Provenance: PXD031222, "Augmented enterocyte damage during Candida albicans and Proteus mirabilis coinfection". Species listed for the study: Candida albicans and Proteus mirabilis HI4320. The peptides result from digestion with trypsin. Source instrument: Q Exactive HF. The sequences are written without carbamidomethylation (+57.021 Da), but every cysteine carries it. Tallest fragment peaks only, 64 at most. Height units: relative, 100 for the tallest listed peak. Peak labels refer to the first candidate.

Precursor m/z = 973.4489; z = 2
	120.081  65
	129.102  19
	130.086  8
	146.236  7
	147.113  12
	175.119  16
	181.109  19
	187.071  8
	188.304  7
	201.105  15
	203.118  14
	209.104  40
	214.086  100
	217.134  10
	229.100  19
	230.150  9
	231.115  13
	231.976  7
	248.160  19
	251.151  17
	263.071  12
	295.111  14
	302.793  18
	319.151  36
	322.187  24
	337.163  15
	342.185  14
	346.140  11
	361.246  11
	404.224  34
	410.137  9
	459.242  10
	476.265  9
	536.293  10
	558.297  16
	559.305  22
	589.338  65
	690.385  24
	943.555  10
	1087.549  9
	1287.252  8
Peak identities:
y5: 589.338
imm. F: 120.081
y6: 690.385
y1-H2O: 129.102
y2: 248.160
b2: 295.111
internal PML: 342.185
b2-CH4SO: 231.115
y1: 147.113
y3: 361.246
b3-CH4SO: 346.140
b3: 410.137
y2-H2O: 230.150
y1-NH3: 130.086
Potential peptides: {"FM[+15.9949]DGEGFLDVETPMLTK": "90%"}
PTMs: oxidation on M2
Chemical formula: C86H132N18O29S2
Monoisotopic mass: 1944.8849 Da
Intensity explained: 36%
Protein match: Aspartate--tRNA ligase (aspS, B4ETP3)
Protein positions: 151-167
Organism: Proteus mirabilis
Order not fixed by the main ion series: F1-M2, G4-E11, P13-M14